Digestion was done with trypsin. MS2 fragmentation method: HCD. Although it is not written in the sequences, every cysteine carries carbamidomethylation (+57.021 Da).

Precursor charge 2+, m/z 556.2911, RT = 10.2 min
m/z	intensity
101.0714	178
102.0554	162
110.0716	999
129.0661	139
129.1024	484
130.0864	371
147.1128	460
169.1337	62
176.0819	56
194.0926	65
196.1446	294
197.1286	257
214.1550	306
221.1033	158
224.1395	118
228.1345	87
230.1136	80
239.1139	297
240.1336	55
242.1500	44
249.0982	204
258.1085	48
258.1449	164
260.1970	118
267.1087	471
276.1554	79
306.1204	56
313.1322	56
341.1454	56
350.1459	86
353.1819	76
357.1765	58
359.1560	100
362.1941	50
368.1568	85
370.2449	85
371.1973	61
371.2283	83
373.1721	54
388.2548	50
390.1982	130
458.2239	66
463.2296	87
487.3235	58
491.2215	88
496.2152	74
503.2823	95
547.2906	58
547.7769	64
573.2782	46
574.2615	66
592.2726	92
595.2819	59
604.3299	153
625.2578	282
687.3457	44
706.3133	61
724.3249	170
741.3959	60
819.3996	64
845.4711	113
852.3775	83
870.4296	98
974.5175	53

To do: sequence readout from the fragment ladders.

The neutral mass of the precursor (m/z 556.2911, 2+) is 1110.568 Da.

y series read C-terminus first; origin at water plus a proton (19.018):
y1 147.1128: +128.0950 = K
y2 260.1970: +113.0842 = L/I
y3 388.2548: +128.0578 = Q
y4 487.3235: +99.0687 = V
y? 845.4711: +358.1476 = a gap, left open
y? 974.5175: +129.0464 = E
What remains between the final y ion and the whole peptide (MH+)? 137.06 = H

Start at 1.007 (a proton) and follow the b series from the N-terminus:
b2 267.1087: +266.1014 = tentatively E + H, order unknown
b3 368.1568: +101.0481 = T
b4 496.2152: +128.0584 = Q
b5 625.2578: +129.0426 = E
b6 724.3249: +99.0671 = V
b7 852.3775: +128.0526 = Q
What remains between the final b ion and the whole peptide (MH+, less water)? 241.19 = tentatively K + L/I, order unknown

Result: HETQEVQIK, 1110.567 Da (calculated). The masses do not tell L from I, so that choice is not read from the ladders.

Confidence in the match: firm
Fragment assignments:
147.1128 → y1
260.1970 → y2
388.2548 → y3
487.3235 → y4
845.4711 → y7
974.5175 → y8
267.1087 → b2
368.1568 → b3
496.2152 → b4
625.2578 → b5
313.1322 → b5 2+
724.3249 → b6
852.3775 → b7
129.1024 → y1-H2O
130.0864 → y1-NH3
370.2449 → y3-H2O
371.2283 → y3-NH3
249.0982 → b2-H2O
350.1459 → b3-H2O
706.3133 → b6-H2O
239.1139 → a2
547.2906 → precursor-H2O 2+
547.7769 → precursor-NH3 2+
214.1550 → internal QI-CO
228.1345 → internal VQ
230.1136 → internal TQ
242.1500 → internal QI
258.1085 → internal QE
341.1454 → internal ETQ-H2O
357.1765 → internal QEV
359.1560 → internal ETQ
458.2239 → internal TQEV
101.0714 → immonium Q
102.0554 → immonium E
110.0716 → immonium H